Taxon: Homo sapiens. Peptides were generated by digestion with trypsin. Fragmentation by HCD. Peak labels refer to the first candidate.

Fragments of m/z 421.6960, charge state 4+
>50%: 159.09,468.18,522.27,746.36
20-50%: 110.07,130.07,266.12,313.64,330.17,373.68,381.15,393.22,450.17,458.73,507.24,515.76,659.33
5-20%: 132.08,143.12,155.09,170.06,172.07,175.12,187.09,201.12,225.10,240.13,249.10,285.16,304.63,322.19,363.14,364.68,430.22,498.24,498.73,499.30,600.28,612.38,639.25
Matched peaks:
* 175.12 = y(1)
* 322.19 = y(2)
* 393.22 = y(3)
* 522.27 = y(4)
* 659.33 = y(5)
* 330.17 = y(5)^2+
* 746.36 = y(6)
* 373.68 = y(6)^2+
* 430.22 = y(7)^2+
* 458.73 = y(8)^2+
* 515.76 = y(9)^2+
* 266.12 = b(2)
* 381.15 = b(3)
* 468.18 = b(4)
* 364.68 = y(6)-18^2+
* 507.24 = y(9)-17^2+
* 600.28 = y(10)-17^2+
* 249.10 = b(2)-17
* 363.14 = b(3)-18
* 450.17 = b(4)-18
* 172.07 = int NG
* 201.12 = int LS
* 225.10 = int SH
* 285.16 = int NGL
* 110.07 = H immonium
* 159.09 = W immonium
Interpretation: HQDSWNGLSHEAFR
Certainty: 99%
Elemental formula: C73H102N24O23 | Error: -0.0 ppm | Cleavages seen: 12 of 13 | Protein match: Stress-70 protein, mitochondrial (HSPA9, P38646) | Organism: Homo sapiens | Measured neutral mass: 1682.755 Da | Order taken from the database: H1-Q2